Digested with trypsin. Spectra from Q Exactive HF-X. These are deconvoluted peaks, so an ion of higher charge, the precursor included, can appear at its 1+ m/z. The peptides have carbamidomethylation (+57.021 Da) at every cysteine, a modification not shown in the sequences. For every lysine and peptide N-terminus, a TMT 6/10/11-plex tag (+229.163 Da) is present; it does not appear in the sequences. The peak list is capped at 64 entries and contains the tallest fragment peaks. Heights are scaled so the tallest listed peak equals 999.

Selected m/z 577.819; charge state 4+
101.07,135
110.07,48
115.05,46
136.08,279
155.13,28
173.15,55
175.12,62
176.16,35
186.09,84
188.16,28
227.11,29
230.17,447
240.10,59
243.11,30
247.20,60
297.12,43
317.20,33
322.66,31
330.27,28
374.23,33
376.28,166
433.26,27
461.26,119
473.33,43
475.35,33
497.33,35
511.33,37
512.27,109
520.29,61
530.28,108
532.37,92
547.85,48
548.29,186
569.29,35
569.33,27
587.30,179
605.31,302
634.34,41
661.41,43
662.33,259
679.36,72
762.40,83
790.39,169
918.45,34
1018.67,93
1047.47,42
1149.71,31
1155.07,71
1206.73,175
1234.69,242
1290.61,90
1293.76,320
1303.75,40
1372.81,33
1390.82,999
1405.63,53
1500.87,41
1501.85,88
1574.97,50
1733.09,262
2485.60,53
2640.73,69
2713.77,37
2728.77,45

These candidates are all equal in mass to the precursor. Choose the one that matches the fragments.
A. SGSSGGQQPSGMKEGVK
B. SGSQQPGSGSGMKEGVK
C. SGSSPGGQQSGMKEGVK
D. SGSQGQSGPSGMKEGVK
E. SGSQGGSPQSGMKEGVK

A, SGSSGGQQPSGMKEGVK. Ion types: b and y; matched: 18 for A, 12 for B, 13 for C, 14 for D and 13 for E.

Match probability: 99%
What each peak is:
- y1, 376.28
- y2, 475.35
- y3, 532.37
- y4, 661.41
- y5, 1018.67
- y6, 1149.71
- y7, 1206.73
- y8, 1293.76
- y9, 1390.82
- b1, 317.20
- b2, 374.23
- b3, 461.26
- b4, 548.29
- b5, 605.31
- b6, 662.33
- b7, 790.39
- b8, 918.45
- b12, 1290.61
- y9-H2O, 1372.81
- y10-H2O, 1500.87
- y10-NH3, 1501.85
- b4-H2O, 530.28
- b5-H2O, 587.30
- a3, 433.26
- a4, 520.29
- a6, 634.34
- a7, 762.40
- internal GG, 115.05
- internal GQ, 186.09
- internal GGQ, 243.11
- Imm-Q, 101.07
- intact tag, 230.17